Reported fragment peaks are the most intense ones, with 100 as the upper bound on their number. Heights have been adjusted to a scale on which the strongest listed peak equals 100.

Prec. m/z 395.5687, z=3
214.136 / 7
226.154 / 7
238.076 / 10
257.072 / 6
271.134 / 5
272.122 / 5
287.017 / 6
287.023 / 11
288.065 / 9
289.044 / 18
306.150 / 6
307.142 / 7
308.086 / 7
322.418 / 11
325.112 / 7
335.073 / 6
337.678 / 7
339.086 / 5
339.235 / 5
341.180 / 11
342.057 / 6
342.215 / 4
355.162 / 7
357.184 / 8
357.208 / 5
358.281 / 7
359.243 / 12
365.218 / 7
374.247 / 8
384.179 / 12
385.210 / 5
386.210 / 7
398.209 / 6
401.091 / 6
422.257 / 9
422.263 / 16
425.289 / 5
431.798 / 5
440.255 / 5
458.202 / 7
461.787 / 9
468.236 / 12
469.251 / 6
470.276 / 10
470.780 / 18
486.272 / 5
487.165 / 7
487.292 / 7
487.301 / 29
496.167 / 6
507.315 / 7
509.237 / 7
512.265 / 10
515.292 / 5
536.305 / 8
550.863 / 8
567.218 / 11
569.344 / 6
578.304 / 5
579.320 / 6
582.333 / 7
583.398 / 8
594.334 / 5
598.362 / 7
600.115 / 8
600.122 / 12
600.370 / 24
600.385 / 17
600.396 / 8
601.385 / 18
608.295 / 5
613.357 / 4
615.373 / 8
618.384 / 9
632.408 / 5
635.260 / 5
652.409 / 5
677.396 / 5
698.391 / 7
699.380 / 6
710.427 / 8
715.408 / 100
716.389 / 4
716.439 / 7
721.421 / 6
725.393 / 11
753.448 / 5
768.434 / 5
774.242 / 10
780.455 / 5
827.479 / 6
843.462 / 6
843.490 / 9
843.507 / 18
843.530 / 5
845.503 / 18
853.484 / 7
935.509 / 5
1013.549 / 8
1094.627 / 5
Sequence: IMPKDIQLAR 99%
Modifications: none; Molecular formula: C52H93N15O14S; Calculated monoisotopic mass: 1183.6747 Da; Mass error: +8.1 ppm; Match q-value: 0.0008; Observed mass: 1183.684 Da; Residues the ladder does not order: L8-R10
Assigned peaks: 715.41 y6, 487.30 y4, 843.51 y7, 470.78 y8++, 600.39 y5, 359.24 y3, 341.18 b6-NH3++, 470.28 b4, 422.26 y7++, 536.31 y9++, 698.39 b6, 342.22 y3-NH3

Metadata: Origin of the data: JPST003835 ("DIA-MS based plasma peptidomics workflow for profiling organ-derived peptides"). The sample was prepared from Mus musculus. Experimental condition: material: pancreas; extract: endogenous peptide extract. No protease step here; the peptides were measured undigested. Tandem mass spectra were obtained on timsTOF HT.